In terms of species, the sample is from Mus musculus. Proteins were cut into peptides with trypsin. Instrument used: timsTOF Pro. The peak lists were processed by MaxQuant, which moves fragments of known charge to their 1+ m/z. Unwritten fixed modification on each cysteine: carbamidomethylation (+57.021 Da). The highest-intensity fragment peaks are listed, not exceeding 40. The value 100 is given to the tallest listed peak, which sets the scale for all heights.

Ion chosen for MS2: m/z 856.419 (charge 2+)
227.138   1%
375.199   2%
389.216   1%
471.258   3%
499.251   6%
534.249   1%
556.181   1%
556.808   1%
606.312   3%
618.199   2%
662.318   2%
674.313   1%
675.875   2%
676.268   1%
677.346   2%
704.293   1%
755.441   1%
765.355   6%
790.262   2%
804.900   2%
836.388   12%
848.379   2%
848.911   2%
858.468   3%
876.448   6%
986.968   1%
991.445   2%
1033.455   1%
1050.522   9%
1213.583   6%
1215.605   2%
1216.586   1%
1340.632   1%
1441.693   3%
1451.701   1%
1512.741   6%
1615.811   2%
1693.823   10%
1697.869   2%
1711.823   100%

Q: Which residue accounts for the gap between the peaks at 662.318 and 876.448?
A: Between the peaks lies a gap of 214.130, matching lysine (K) with hydroxyisobutyrylation, for which the residue mass is 214.132.

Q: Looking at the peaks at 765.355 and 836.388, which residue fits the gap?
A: Difference 71.033, in line with alanine (A) (residue mass 71.037).

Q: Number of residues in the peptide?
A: A total of 14 residues.

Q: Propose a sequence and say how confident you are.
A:
#1 AQADIYK[hydroxyisobutyryl]ADFQAER	90%

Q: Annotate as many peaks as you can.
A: y3 (375.199); y6 (765.355); y7 (836.388); y8 (1050.522); y9 (1213.583); y11 (1441.693); y12 (1512.741); b5 (499.251); b6 (662.318); b7 (876.448); a5 (471.258); parent (1711.823); DIYK[hydroxyisobutyryl] internal (606.312)

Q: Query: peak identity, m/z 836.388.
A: m/z 836.388: y7, the last 7 residues (ADFQAER), charge 1+.

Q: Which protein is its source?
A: NF-kappa-B essential modulator (Ikbkg, O88522), residues 296 to 309.

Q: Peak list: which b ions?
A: b5, b6 and b7.

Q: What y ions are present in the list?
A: y3, y6, y7, y8, y9, y11 and y12.